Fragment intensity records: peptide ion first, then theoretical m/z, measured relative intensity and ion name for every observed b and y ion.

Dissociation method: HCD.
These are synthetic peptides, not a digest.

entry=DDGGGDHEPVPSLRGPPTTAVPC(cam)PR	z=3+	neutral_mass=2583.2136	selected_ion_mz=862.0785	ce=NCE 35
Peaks
1. picco 175.12: 30 y(1)
2. picco 231.06: 20 b(2)
3. picco 272.17: 30 y(2)
4. picco 288.08: 10 b(3)
5. picco 517.15: 20 b(6)
6. picco 529.26: 80 y(4)
7. picco 548.28: 30 y(10)^2
8. picco 628.32: 20 y(5)
9. picco 654.21: 160 b(7)
10. picco 654.85: 20 y(12)^2
11. picco 699.36: 20 y(6)
12. picco 711.39: 20 y(13)^2
13. picco 716.83: 10 b(14)^2
14. picco 754.90: 30 y(14)^2
15. picco 783.25: 170 b(8)
16. picco 800.41: 20 y(7)
17. picco 803.43: 250 y(15)^2
18. picco 852.96: 30 y(16)^2
19. picco 880.31: 20 b(9)
20. picco 901.49: 999 y(17)^2
21. picco 966.01: 140 y(18)^2
22. picco 978.96: 20 b(20)^2
23. picco 979.38: 40 b(10)
24. picco 998.51: 30 y(9)
25. picco 1028.49: 10 b(21)^2
26. picco 1034.54: 30 y(19)^2
27. picco 1095.56: 40 y(10)
28. picco 1152.58: 50 y(11)
$$$$

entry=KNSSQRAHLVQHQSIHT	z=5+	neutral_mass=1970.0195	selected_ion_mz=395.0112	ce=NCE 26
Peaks
1. picco 120.07: 476 y(1)
2. picco 243.15: 31 b(2)
3. picco 257.12: 384 y(2)
4. picco 284.14: 369 y(7)^3
5. picco 293.15: 138 y(5)^2
6. picco 303.83: 108 b(8)^3
7. picco 341.52: 31 b(9)^3
8. picco 354.86: 92 y(9)^3
9. picco 361.68: 92 y(6)^2
10. picco 370.21: 92 y(3)
11. picco 386.71: 77 b(7)^2
12. picco 424.23: 77 y(11)^3
13. picco 425.71: 123 y(7)^2
14. picco 455.24: 676 b(8)^2
15. picco 457.24: 999 y(4)
16. picco 462.92: 108 b(12)^3
17. picco 475.25: 338 y(8)^2
18. picco 476.26: 61 y(12)^3
19. picco 505.60: 108 b(13)^3
20. picco 511.78: 246 b(9)^2
21. picco 518.95: 46 y(13)^3
22. picco 531.79: 169 y(9)^2
23. picco 534.61: 215 b(14)^3
24. picco 547.96: 138 y(14)^3
25. picco 561.31: 353 b(10)^2
26. picco 576.97: 123 y(15)^3
27. picco 585.30: 184 y(5)
28. picco 625.34: 446 b(11)^2
29. picco 693.87: 61 b(12)^2
30. picco 722.36: 108 y(6)
$$$$

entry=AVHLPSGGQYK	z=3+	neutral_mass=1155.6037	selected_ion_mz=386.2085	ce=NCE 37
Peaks
1. picco 147.11: 180 y(1)
2. picco 171.11: 20 b(2)
3. picco 308.17: 999 b(3)
4. picco 310.18: 340 y(2)
5. picco 421.26: 120 b(4)
6. picco 438.23: 20 y(3)
7. picco 495.26: 70 y(4)
8. picco 552.28: 150 y(5)
9. picco 639.31: 90 y(6)
10. picco 736.36: 50 y(7)
$$$$

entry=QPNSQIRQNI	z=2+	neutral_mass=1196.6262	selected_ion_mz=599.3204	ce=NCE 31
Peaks
1. picco 246.14: 70 y(2)
2. picco 427.19: 110 b(4)
3. picco 530.30: 739 y(4)
4. picco 533.77: 879 b(9)^2
5. picco 535.29: 120 y(9)^2
6. picco 643.39: 679 y(5)
7. picco 771.45: 350 y(6)
8. picco 824.44: 100 b(7)
9. picco 858.48: 420 y(7)
10. picco 972.52: 999 y(8)
$$$$

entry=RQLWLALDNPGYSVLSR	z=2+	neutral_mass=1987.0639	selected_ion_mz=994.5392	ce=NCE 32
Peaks
1. picco 175.12: 214 y(1)
2. picco 878.47: 143 y(8)
3. picco 992.52: 999 y(9)
4. picco 996.56: 928 b(8)
5. picco 1110.61: 214 b(9)
$$$$

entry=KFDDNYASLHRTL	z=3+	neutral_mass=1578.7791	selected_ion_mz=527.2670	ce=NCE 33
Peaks
1. picco 132.10: 62 y(1)
2. picco 233.15: 72 y(2)
3. picco 263.66: 566 y(4)^2
4. picco 276.17: 103 b(2)
5. picco 310.64: 21 b(5)^2
6. picco 320.20: 185 y(5)^2
7. picco 363.72: 268 y(6)^2
8. picco 389.25: 412 y(3)
9. picco 391.20: 103 b(3)
10. picco 392.17: 21 b(6)^2
11. picco 399.24: 134 y(7)^2
12. picco 427.69: 21 b(7)^2
13. picco 471.20: 31 b(8)^2
14. picco 480.77: 62 y(8)^2
15. picco 506.22: 103 b(4)
16. picco 526.31: 999 y(4)
17. picco 537.79: 62 y(9)^2
18. picco 595.30: 72 y(10)^2
19. picco 596.28: 31 b(10)^2
20. picco 620.27: 330 b(5)
21. picco 639.39: 330 y(5)
22. picco 652.82: 154 y(11)^2
23. picco 726.43: 834 y(6)
24. picco 783.33: 196 b(6)
25. picco 797.46: 391 y(7)
26. picco 854.37: 41 b(7)
27. picco 941.40: 41 b(8)
28. picco 960.53: 62 y(8)
$$$$

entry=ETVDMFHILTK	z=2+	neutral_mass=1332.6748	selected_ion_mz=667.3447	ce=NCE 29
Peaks
1. picco 147.11: 220 y(1)
2. picco 231.10: 340 b(2)
3. picco 248.16: 390 y(2)
4. picco 330.17: 30 b(3)
5. picco 361.24: 330 y(3)
6. picco 379.73: 20 y(6)^2
7. picco 445.19: 110 b(4)
8. picco 445.25: 100 y(7)^2
9. picco 474.33: 240 y(4)
10. picco 502.77: 260 y(8)^2
11. picco 552.30: 430 y(9)^2
12. picco 576.23: 40 b(5)
13. picco 602.82: 240 y(10)^2
14. picco 611.39: 420 y(5)
15. picco 723.30: 20 b(6)
16. picco 758.46: 539 y(6)
17. picco 860.36: 130 b(7)
18. picco 889.50: 380 y(7)
19. picco 973.44: 130 b(8)
20. picco 1004.52: 999 y(8)
21. picco 1086.53: 130 b(9)
22. picco 1103.59: 470 y(9)
23. picco 1187.58: 60 b(10)
24. picco 1204.64: 30 y(10)
$$$$

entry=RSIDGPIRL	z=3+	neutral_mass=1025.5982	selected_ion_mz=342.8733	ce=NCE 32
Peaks
1. picco 132.10: 120 y(1)
2. picco 244.14: 320 b(2)
3. picco 249.67: 270 y(4)^2
4. picco 288.20: 779 y(2)
5. picco 357.22: 440 b(3)
6. picco 401.29: 999 y(3)
7. picco 472.25: 470 b(4)
8. picco 498.34: 370 y(4)
9. picco 529.27: 210 b(5)
10. picco 555.36: 320 y(5)
11. picco 670.39: 60 y(6)
$$$$